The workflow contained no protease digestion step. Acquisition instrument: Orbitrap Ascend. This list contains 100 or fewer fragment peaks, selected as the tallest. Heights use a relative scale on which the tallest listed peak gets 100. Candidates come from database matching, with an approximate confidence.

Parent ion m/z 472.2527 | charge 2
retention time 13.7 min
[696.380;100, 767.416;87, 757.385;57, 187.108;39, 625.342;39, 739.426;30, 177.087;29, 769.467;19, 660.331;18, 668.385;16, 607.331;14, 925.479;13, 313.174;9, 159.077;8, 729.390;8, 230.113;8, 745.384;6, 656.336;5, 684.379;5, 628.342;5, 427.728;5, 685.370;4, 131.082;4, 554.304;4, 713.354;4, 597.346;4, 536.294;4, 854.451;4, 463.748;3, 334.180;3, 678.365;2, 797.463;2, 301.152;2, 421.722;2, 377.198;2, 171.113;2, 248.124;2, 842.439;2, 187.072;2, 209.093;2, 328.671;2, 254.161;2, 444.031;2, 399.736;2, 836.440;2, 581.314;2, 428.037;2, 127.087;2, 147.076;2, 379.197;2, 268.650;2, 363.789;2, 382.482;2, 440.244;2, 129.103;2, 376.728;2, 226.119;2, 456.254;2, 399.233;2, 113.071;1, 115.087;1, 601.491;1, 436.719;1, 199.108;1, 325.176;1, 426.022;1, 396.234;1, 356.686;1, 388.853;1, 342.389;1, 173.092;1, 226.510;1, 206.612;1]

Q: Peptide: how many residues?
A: Length: 11 residues.

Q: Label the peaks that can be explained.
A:
696.380	b8
767.416	b9
625.342	b7
739.426	a9
177.087	y2
668.385	a8
607.331	b7-H2O
313.174	b7^2
159.077	y2-H2O
230.113	y3-H2O
427.728	b10^2
554.304	b6
597.346	a7
536.294	b6-H2O
854.451	b10
678.365	b8-H2O
301.152	y4-H2O
248.124	y3
254.161	b2
836.440	b10-H2O
268.650	b6-H2O^2
396.234	b4
173.092	int TA

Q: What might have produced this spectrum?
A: RPAAGTAAASA
Est. probability: 99%

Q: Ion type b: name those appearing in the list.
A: b2, b4, b6, b7, b8, b9 and b10.